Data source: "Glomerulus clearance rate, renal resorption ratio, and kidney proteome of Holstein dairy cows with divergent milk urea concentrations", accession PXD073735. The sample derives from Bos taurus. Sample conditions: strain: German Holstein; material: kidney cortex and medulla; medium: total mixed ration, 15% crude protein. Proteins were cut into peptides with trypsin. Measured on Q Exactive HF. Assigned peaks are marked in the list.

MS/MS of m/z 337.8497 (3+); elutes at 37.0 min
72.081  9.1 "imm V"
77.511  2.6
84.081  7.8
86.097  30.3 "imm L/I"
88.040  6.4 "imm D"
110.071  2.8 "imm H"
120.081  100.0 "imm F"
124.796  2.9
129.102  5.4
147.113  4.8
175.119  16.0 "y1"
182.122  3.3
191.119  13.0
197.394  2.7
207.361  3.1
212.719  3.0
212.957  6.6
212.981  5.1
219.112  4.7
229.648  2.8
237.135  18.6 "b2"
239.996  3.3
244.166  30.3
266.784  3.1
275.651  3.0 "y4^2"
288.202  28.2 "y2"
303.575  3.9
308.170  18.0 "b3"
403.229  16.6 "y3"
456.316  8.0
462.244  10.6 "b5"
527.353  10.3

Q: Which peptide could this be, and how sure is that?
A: VHAPGFDLR
Confidence in the match: 0.98

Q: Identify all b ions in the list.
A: b2, b3 and b5.

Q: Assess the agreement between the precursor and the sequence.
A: The calculated m/z comes out at 337.8505, for an error of -2.5 ppm.